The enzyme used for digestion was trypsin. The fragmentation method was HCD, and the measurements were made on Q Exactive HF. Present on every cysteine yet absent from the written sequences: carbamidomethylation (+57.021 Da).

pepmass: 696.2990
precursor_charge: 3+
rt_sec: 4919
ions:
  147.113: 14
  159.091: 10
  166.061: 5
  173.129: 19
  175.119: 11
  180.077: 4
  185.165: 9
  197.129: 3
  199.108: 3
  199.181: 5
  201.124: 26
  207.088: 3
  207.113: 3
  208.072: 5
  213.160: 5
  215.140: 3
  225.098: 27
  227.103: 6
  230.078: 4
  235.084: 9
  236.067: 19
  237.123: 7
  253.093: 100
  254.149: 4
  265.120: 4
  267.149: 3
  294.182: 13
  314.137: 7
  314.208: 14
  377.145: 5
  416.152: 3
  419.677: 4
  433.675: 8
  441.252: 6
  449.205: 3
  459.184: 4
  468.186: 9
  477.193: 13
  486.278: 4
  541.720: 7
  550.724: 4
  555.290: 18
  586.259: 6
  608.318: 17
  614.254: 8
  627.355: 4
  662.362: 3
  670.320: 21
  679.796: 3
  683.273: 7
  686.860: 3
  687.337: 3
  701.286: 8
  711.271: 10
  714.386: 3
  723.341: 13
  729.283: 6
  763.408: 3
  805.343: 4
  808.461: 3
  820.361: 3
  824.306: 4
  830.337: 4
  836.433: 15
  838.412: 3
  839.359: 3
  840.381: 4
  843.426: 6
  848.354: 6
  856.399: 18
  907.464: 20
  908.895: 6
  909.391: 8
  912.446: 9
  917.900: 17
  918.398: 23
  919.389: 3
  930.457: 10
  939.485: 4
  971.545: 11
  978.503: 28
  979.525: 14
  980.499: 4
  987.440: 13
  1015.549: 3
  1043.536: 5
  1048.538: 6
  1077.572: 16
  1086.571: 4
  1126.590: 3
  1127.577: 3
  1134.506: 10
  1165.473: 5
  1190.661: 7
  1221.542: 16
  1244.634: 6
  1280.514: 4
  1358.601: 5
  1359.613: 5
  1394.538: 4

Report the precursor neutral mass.
2085.875 Da, calculated as (m/z − 1.00728) × 3.

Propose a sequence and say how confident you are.
DHPESYHSFMWN[Deamidated]NFFK
Chance of being right: 0.90
Other possibilities: DHPESYHSFMWNN[Deamidated]FFK, probability 0.05
Same sequence; the site is what is uncertain.

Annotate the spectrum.
- 147.113: y1
- 294.182: y2
- 441.252: y3
- 555.290: y4
- 670.320: y5
- 856.399: y6
- 987.440: y7
- 1134.506: y8
- 1221.542: y9
- 1358.601: y10
- 917.900: y14^2
- 253.093: b2
- 729.283: b6
- 433.675: b7^2
- 477.193: b8^2
- 550.724: b9^2
- 908.895: y14-H2O^2
- 909.391: y14-NH3^2
- 235.084: b2-H2O
- 711.271: b6-H2O
- 468.186: b8-H2O^2
- 541.720: b9-H2O^2
- 225.098: a2
- 701.286: a6
- 199.108: PE-CO internal
- 227.103: PE internal
- 230.078: N[Deamidated]N internal
- 314.137: PES internal
- 377.145: N[Deamidated]NF internal
- 614.254: PESYH internal
- 159.091: immonium W
- 918.398: y14^2+i
- 1359.613: y10+i